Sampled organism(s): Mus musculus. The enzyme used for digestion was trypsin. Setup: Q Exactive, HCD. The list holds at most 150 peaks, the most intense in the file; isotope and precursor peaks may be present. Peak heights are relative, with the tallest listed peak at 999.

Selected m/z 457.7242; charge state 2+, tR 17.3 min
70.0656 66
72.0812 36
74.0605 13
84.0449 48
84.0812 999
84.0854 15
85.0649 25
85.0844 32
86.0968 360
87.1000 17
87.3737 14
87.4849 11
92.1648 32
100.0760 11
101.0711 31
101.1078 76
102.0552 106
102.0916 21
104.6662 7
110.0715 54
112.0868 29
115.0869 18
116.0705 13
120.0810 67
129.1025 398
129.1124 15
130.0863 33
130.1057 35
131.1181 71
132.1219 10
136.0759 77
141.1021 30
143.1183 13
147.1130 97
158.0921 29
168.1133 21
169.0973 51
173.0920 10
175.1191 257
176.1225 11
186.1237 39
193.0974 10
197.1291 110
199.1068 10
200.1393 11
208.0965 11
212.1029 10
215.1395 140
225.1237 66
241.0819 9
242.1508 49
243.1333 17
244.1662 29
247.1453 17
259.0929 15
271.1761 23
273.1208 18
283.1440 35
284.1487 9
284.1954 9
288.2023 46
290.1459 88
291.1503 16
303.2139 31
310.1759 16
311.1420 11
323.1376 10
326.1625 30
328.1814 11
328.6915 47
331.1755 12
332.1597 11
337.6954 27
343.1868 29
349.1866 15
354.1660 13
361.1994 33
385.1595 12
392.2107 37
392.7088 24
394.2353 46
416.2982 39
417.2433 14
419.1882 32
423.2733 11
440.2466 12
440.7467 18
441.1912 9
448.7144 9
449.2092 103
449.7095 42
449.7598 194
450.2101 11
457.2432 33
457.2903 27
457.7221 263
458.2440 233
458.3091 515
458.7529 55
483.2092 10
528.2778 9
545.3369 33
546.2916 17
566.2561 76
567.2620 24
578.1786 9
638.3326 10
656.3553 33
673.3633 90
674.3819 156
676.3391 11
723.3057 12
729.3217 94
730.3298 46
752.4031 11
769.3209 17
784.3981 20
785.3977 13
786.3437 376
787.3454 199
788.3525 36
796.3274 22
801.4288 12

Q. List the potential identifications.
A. KGYFEDR
Confidence in the match: 99%

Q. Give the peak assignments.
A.
175.1191: y1
290.1459: y2
419.1882: y3
566.2561: y4
729.3217: y5
786.3437: y6
186.1237: b2
349.1866: b3
158.0921: y1-NH3
273.1208: y2-NH3
769.3209: y6-NH3
385.1595: y6-NH3 2+
168.1133: b2-H2O
169.0973: b2-NH3
331.1755: b3-H2O
332.1597: b3-NH3
723.3057: b6-NH3
101.1078: a1
448.7144: parent-H2O 2+
449.2092: parent-NH3 2+
457.7221: parent 2+
84.0449: E-H2O immonium
84.0812: K-NH3 immonium
102.0552: E immonium
112.0868: R-NH3 immonium
120.0810: F immonium
129.1124: R immonium
136.0759: Y immonium
85.0844: K-NH3 immonium 13C
176.1225: y1 13C
291.1503: y2 13C
449.7095: parent-NH3 2+ 13C
450.2101: parent-NH3 2+ 13C2
567.2620: y4 13C
730.3298: y5 13C
787.3454: y6 13C
788.3525: y6 13C2

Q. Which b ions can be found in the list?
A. b2 and b3.

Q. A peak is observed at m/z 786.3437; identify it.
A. The signal at m/z 786.3437 is annotated y6: the last 6 residues (GYFEDR), charge 1+.

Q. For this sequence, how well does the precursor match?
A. +4.9 ppm, based on a calculated m/z of 457.7220.

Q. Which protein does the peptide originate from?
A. Glutamine synthetase (Glul, P15105), residues 334 to 340 (other genes whose proteins hold it: 1).